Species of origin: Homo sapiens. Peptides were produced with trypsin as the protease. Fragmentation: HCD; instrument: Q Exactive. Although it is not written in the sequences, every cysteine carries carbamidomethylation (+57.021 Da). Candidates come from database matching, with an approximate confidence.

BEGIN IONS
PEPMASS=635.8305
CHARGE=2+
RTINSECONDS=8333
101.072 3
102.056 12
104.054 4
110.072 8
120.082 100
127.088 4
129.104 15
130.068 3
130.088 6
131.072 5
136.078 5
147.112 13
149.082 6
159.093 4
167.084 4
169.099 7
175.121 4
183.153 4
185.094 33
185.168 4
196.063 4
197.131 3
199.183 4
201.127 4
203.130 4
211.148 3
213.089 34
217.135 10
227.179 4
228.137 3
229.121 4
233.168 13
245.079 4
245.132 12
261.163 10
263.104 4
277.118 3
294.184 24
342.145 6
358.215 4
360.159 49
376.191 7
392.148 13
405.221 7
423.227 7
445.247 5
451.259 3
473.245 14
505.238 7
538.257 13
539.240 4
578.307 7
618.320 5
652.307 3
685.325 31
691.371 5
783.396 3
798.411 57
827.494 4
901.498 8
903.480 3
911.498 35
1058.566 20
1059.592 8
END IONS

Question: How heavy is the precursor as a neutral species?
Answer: The value is 1269.646 Da, the product of (m/z − 1.00728) and 2.

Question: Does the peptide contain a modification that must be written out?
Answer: The answer is no.

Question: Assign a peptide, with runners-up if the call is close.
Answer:
- DPFLLFDEFK (confidence 99%)

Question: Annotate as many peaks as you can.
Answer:
ion	m/z
imm. F	120.08
y6	798.41
b3	360.16
y7	911.50
b2	213.09
a2	185.09
y5	685.33
y2	294.18
y8	1058.57
y1-H2O	129.10
b4	473.25
y1	147.11
internal-FL-CO	233.17
y4	538.26
internal-FDE	392.15
imm. E	102.06
internal-PF	245.13
internal-FL	261.16
internal-PF-CO	217.14
y3	423.23
internal-LFDE	505.24
y9 2+	578.31
y3-H2O	405.22
internal-LFD	376.19
b3-H2O	342.15
y1-NH3	130.09
a4	445.25
internal-PFL	358.22
internal-LL	227.18
internal-DE	245.08
internal-FD	263.10
internal-LL-CO	199.18

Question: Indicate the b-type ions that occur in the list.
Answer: b2, b3 and b4.

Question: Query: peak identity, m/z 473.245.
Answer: m/z 473.245 corresponds to b4, i.e. the first 4 residues (DPFL), charge 1+.